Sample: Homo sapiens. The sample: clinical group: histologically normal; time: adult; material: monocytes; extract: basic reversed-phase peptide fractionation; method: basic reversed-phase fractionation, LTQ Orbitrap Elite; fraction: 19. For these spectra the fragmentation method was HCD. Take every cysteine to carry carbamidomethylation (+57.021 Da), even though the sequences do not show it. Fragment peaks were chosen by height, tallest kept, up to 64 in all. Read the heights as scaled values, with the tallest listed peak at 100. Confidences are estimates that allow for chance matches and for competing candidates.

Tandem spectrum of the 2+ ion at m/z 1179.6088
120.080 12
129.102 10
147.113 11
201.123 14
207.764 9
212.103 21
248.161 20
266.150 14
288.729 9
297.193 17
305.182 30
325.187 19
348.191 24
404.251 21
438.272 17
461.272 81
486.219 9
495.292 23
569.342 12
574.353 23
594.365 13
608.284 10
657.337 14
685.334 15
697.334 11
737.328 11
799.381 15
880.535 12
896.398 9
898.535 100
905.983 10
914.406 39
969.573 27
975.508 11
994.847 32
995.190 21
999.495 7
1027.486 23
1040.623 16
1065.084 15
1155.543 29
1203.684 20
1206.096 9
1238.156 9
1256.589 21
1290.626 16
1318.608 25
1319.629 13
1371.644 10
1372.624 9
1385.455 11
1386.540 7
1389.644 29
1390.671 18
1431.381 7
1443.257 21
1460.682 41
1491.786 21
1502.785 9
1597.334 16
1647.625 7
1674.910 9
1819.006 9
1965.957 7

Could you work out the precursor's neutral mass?
Neutral mass: 2357.203 Da; formula: (m/z − 1.00728) × 2.

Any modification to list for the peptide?
Nope.

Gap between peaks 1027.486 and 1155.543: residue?
That is a gap of 128.057, so it matches glutamine (Q) (residue mass 128.059).

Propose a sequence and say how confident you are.
SLFAEHNDLQYAAPGGLIGVGTK - secure

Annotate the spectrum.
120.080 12 imm F
129.102 10 y1-H2O+
147.113 11 y1+
201.123 14 b2+
207.764 9 ?
212.103 21 int PGG
248.161 20 y2+
266.150 14 ?
288.729 9 ?
297.193 17 ?
305.182 30 y3+
325.187 19 int PGGL
348.191 24 b3+
404.251 21 y4+
438.272 17 int PGGLI
461.272 81 y5+
486.219 9 ?
495.292 23 int PGGLIG
569.342 12 ?
574.353 23 y6+
594.365 13 ?
608.284 10 ?
657.337 14 a6+
685.334 15 b6+
697.334 11 ?
737.328 11 ?
799.381 15 b7+
880.535 12 y10-H2O+
896.398 9 b8-H2O+
898.535 100 y10+
905.983 10 y18++
914.406 39 b8+
969.573 27 y11+
975.508 11 ?
994.847 32 ?
995.190 21 ?
999.495 7 a9+
1027.486 23 b9+
1040.623 16 ?
1065.084 15 ?
1155.543 29 b10+
1203.684 20 y13+
1206.096 9 ?
1238.156 9 ?
1256.589 21 ?
1290.626 16 ?
1318.608 25 b11+
1319.629 13 ?
1371.644 10 b12-H2O+
1372.624 9 b12-NH3+
1385.455 11 ?
1386.540 7 ?
1389.644 29 b12+
1390.671 18 ?
1431.381 7 ?
1443.257 21 ?
1460.682 41 b13+
1491.786 21 ?
1502.785 9 ?
1597.334 16 ?
1647.625 7 ?
1674.910 9 ?
1819.006 9 ?
1965.957 7 ?

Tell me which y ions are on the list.
y1, y2, y3, y4, y5, y6, y10, y11, y13 and y18.

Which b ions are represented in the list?
b2, b3, b6, b7, b8, b9, b10, b11, b12 and b13.